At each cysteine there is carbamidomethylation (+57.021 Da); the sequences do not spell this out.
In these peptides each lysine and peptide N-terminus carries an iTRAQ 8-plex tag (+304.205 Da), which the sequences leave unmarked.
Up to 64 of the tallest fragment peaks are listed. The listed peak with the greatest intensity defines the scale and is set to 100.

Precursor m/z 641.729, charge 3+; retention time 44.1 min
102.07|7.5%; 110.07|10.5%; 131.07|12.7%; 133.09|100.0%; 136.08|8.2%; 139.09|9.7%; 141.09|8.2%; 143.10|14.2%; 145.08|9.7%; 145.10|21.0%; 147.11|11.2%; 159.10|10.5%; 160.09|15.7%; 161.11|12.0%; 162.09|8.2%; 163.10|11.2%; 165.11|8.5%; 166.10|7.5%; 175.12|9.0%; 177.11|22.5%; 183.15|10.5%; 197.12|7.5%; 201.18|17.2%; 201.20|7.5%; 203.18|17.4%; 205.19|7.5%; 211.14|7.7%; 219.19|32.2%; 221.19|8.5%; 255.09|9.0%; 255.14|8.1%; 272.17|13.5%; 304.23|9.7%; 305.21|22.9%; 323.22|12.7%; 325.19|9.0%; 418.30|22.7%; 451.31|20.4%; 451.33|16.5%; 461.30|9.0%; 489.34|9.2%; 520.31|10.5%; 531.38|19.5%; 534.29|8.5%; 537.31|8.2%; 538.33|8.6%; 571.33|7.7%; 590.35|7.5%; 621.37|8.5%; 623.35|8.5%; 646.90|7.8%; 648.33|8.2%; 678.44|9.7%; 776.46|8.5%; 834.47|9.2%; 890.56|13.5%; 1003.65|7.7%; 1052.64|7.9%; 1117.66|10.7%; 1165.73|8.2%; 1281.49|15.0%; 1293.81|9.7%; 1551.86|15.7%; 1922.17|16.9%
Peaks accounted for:
418.30,b(1)
531.38,b(2)
272.17,y(2)
890.56,y(4)
678.44,b(3)
175.12,y(1)
255.14,y(2)-NH3
1003.65,y(5)
Top candidate: LLFQNLWKPR (high)
Modifications: only the fixed ones
Molecular formula: C78[13C]14H147N23[15N]2O19
Theoretical neutral mass: 1922.1715 Da
Intensity explained: 12%
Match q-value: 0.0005
From protein: Eukaryotic translation initiation factor 4E type 2 (Eif4e2, Q8BMB3)
Protein positions: 232-241
Residues whose order the peaks leave open: Q4-N5, W7-K8

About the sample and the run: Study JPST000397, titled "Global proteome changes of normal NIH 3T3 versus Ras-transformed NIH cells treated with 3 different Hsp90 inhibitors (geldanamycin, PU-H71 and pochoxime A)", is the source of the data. Biological source: Mus musculus. Peptides were generated by digestion with trypsin. Mass spectrometer: TripleTOF 5600.